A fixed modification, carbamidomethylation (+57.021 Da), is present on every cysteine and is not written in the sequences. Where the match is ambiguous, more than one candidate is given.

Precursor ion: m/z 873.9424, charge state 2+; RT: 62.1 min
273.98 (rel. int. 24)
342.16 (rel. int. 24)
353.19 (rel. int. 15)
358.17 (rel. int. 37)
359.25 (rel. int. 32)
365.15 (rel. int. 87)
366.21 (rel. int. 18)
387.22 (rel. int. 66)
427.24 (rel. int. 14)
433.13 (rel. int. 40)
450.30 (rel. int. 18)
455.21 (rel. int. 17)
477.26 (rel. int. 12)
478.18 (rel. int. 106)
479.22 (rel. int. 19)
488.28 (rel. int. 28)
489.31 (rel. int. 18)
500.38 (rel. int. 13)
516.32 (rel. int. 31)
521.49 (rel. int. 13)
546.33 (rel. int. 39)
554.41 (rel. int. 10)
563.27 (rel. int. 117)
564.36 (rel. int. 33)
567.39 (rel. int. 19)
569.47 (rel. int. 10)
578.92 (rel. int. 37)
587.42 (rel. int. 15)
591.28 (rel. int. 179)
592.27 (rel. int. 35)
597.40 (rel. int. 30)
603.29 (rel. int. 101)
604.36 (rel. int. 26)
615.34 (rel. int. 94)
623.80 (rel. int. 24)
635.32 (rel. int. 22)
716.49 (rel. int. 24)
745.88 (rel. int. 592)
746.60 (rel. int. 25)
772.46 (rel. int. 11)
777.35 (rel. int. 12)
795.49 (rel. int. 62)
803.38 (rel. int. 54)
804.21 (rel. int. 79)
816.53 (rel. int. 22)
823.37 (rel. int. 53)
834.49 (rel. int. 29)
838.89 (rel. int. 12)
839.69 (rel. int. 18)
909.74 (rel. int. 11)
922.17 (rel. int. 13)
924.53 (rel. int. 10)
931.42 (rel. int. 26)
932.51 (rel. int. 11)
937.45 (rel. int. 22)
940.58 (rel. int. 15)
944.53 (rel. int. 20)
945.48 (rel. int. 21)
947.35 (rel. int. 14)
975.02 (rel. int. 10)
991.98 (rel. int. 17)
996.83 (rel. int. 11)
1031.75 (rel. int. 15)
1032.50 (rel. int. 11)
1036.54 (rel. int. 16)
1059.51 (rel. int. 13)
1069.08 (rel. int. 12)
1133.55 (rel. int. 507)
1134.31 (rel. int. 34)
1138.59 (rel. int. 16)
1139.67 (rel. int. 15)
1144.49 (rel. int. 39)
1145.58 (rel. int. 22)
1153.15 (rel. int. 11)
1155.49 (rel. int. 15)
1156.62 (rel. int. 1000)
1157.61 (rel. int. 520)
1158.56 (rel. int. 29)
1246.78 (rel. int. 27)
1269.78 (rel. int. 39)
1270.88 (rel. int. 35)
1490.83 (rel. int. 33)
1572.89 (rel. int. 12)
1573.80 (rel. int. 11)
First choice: GFCLIPQQSIN[Deamidated]EAIR, 0.95
PTMs: deamidation on N11
Monoisotopic mass: 1745.8771 Da
Matched intensity: 52%
Bond coverage: 9 of 14
Measured neutral mass: 1745.870 Da
Peak annotations:
- y10, 1156.62
- y10 M+1, 1157.61
- b5, 591.28
- a5, 563.27
- b4, 478.18
- y5, 603.29
- b3, 365.15
- y7, 803.38
- y11, 1269.78
- b10, 1144.49
- y10²⁺, 578.92
- b5 M+1, 592.27
- y11 M+1, 1270.88
- y3, 359.25
- y4, 488.28
- y8, 931.42
- y5 M+1, 604.36
- y3-NH3, 342.16
- y6, 716.49
- b7, 816.53
- b10 M+1, 1145.58
- y11²⁺, 635.32
- b4 M+1, 479.22
- b3 M+1, 366.21
- y8 M+1, 932.51

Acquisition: The study's record names Mus musculus and Rattus norvegicus. Recorded for this sample: method: Orbitrap Elite, nanoLC-MS/MS, CID top-10, positive; genotype: wild type; treatment: affinity purification with anti-GluA1-4 antibody mix. Digestion of the proteins employed trypsin. Ions fragmented via CID. Fragment tolerance: 0.5 m/z.